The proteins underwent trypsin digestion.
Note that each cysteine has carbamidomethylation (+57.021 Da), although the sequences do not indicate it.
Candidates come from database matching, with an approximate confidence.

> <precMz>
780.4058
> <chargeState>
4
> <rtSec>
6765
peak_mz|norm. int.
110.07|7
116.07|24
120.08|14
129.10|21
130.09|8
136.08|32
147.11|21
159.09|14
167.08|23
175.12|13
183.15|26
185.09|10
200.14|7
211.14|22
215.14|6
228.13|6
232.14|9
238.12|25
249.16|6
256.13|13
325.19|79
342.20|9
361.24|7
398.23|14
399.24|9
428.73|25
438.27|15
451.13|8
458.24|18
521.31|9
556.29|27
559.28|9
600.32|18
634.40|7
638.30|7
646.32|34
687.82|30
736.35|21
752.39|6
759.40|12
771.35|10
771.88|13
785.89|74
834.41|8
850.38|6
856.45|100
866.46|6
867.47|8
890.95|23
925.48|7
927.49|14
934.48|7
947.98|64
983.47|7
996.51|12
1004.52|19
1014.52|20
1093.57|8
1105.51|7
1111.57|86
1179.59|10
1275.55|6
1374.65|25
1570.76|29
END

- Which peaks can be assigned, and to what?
  110.07 -> Imm-H; 136.08 -> Imm-Y; 167.08 -> internal-PS-H2O; 175.12 -> y1; 183.15 -> internal-PL-CO; 185.09 -> internal-PS; 200.14 -> internal-LN-CO; 211.14 -> internal-PL; 228.13 -> internal-LN; 232.14 -> y2; 238.12 -> internal-PSA-H2O; 249.16 -> a2; 256.13 -> internal-PSA; 325.19 -> internal-PLN; 428.73 -> y8^2; 438.27 -> internal-PLNI; 458.24 -> y4; 521.31 -> internal-PVPLN; 556.29 -> y11^2; 559.28 -> y5; 638.30 -> b10^2; 646.32 -> y6; 687.82 -> b11^2; 736.35 -> b12^2; 759.40 -> y7; 785.89 -> b13^2; 834.41 -> b14^2; 856.45 -> y8; 890.95 -> b15^2; 927.49 -> y9; 947.98 -> b16^2; 983.47 -> b8; 996.51 -> y10-H2O; 1004.52 -> b17^2; 1014.52 -> y10; 1093.57 -> y11-H2O; 1111.57 -> y11; 1374.65 -> b11; 1570.76 -> b13

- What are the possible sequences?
  IYDPNHSRYEVPVPLNIPSAPLSTPEGR
Match confidence: 0.99
Alternative assignments: none found

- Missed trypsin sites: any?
  Yes: after R8 (1 in all).

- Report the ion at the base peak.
  mz=856.45; ion=y8; description=the last 8 residues (PLSTPEGR), charge 1+